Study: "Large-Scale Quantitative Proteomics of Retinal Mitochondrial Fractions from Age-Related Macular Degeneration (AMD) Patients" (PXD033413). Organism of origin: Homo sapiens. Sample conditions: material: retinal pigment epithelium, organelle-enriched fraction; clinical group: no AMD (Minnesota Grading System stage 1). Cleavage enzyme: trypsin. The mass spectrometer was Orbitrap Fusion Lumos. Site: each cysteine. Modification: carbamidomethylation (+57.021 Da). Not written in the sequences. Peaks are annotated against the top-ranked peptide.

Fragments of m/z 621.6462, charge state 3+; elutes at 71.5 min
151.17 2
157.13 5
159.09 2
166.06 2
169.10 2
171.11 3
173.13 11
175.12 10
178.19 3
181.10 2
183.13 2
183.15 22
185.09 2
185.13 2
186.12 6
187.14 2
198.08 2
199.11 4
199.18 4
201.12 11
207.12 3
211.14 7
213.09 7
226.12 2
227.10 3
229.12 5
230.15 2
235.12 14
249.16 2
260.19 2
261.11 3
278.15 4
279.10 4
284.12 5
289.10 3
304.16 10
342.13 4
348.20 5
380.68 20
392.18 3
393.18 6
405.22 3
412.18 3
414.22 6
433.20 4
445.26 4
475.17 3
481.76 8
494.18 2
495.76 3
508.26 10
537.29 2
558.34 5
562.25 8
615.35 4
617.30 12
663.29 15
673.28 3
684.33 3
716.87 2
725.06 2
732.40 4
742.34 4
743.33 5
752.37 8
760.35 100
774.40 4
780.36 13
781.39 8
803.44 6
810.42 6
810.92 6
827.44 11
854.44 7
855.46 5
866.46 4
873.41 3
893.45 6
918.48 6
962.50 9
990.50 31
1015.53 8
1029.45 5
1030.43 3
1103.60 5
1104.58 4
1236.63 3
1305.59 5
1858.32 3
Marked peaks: [(175.12, "y1"), (304.16, "y2"), (433.20, "y3"), (562.25, "y4"), (663.29, "y5"), (760.35, "y6"), (380.68, "y6^2"), (873.41, "y7"), (1305.59, "y11"), (211.14, "b2"), (445.26, "b4"), (558.34, "b5"), (615.35, "b6"), (827.44, "b8"), (414.22, "b8^2"), (990.50, "b9"), (495.76, "b9^2"), (1103.60, "b10"), (742.34, "y6-18"), (743.33, "y6-17"), (405.22, "b8-18^2"), (183.15, "a2"), (962.50, "a9"), (171.11, "int IG"), (181.10, "int PT-18"), (185.09, "int PD-28"), (199.11, "int PT"), (207.12, "int PH-28"), (213.09, "int PD"), (235.12, "int PH"), (279.10, "int DY"), (348.20, "int IPH"), (392.18, "int DYI"), (617.30, "int PHIGPD")]
Possible peptides:
- PIPHIGPDYIPTEEER [secure, 99%]
PTMs: none
Elemental formula: C84H127N21O27
Backbone bonds with an ion: 12 of 15
Protein's organism: Homo sapiens
Order not fixed by the main ion series: P1-I2, P3-H4, P7-D8